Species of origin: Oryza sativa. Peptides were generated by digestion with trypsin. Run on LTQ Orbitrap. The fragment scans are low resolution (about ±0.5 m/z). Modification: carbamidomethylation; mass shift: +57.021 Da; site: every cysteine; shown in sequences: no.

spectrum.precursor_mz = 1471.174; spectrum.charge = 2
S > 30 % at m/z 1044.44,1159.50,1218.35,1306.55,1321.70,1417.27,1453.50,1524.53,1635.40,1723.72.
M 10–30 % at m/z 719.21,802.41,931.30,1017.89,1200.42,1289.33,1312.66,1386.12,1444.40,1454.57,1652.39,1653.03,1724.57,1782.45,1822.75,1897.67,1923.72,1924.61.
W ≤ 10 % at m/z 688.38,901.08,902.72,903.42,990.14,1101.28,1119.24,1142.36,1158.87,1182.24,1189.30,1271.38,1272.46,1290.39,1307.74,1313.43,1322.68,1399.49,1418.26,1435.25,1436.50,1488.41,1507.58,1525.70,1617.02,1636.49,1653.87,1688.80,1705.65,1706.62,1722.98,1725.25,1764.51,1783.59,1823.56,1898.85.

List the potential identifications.
  GLEPTEFEDTVAQAFFDLENGNQELK, probability 0.99

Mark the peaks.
[(1453.50, "y12"), (1723.72, "y15"), (1321.70, "y23²⁺"), (1524.53, "y13"), (1306.55, "y11"), (1635.40, "b15"), (1159.50, "y10"), (1417.27, "b13"), (1044.44, "y9"), (1218.35, "b11"), (1782.45, "b16"), (1897.67, "b17"), (802.41, "y7"), (1724.57, "y15 iso1"), (1200.42, "b11-H2O"), (1289.33, "b12"), (1454.57, "y12 iso1"), (1923.72, "y17"), (1822.75, "y16"), (931.30, "y8"), (1312.66, "y23-H2O²⁺"), (1924.61, "y17 iso1"), (1386.12, "y24²⁺"), (1652.39, "y14"), (1507.58, "y13-NH3"), (688.38, "y6"), (1399.49, "b13-H2O"), (1271.38, "b12-H2O"), (1783.59, "b16 iso1"), (1823.56, "y16 iso1"), (1636.49, "b15 iso1"), (1764.51, "b16-H2O"), (1307.74, "y11 iso1"), (1119.24, "b10"), (1101.28, "b10-H2O"), (1525.70, "y13 iso1"), (1706.62, "y15-NH3"), (1290.39, "b12 iso1"), (1142.36, "y10-NH3"), (1488.41, "b14"), (1418.26, "b13 iso1"), (1272.46, "b12-H2O iso1"), (1705.65, "y15-H2O"), (1898.85, "b17 iso1"), (990.14, "a9")]

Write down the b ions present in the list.
b10, b11, b12, b13, b14, b15, b16 and b17.